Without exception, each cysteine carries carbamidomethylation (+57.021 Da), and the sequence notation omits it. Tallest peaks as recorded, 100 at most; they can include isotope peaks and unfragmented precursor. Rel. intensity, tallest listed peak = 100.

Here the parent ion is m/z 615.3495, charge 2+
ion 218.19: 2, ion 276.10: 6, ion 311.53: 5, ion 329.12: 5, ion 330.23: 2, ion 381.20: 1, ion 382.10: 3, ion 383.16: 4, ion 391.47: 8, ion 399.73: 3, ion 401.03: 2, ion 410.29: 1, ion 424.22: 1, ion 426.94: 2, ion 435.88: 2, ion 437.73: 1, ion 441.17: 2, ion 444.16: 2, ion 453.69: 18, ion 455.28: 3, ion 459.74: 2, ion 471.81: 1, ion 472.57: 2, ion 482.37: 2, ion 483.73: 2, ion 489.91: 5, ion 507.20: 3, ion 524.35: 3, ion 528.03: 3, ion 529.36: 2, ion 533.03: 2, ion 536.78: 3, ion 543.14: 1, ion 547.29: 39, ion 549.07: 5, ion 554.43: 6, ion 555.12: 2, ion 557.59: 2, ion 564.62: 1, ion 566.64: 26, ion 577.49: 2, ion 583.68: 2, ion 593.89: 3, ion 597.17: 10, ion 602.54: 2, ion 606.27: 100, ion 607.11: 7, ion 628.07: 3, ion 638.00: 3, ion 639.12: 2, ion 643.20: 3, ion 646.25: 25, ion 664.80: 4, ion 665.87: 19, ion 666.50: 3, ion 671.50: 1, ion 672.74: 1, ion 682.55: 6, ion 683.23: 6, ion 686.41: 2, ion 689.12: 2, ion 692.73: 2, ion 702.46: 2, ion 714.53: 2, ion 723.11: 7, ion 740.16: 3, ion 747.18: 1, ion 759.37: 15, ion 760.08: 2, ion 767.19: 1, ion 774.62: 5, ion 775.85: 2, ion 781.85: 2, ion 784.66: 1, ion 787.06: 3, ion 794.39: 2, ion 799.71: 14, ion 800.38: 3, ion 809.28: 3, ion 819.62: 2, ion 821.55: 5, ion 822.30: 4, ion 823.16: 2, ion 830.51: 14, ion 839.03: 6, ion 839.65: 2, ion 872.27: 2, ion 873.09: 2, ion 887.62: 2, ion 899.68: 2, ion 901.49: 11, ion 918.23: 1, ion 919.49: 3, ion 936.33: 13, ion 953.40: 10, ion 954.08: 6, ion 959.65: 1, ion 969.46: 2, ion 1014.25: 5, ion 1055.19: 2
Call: QSIAALVGVDTR
How sure: near certain, 99%
PTMs: none
Molecular formula: C52H92N16O18
Intensity explained: 44%
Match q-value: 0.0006
Species: Trichococcus patagoniensis
Neutral mass: 1228.684 Da
Interpreted peaks: {"606.27": "parent-H2O++", "547.29": "y5", "646.25": "y6", "759.37": "y7", "830.51": "y8", "936.33": "b10-H2O", "901.49": "y9", "683.23": "b7", "276.10": "y2", "821.55": "b9-H2O", "329.12": "b3", "383.16": "b4-NH3", "382.10": "b4-H2O"}

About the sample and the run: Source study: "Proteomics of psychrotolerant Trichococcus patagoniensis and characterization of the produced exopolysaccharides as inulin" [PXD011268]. Species: Trichococcus patagoniensis. Recorded for this sample: strain: DSM 18806T; material: cells; treatment: growth at 0 °C; extract: French press lysate, in-gel tryptic digest; fraction: gel slice c. Protein digestion was performed with trypsin. The spectra come from LTQ Orbitrap, and fragmentation was by CID. Fragments were measured at unit resolution, so match them within 0.5 m/z.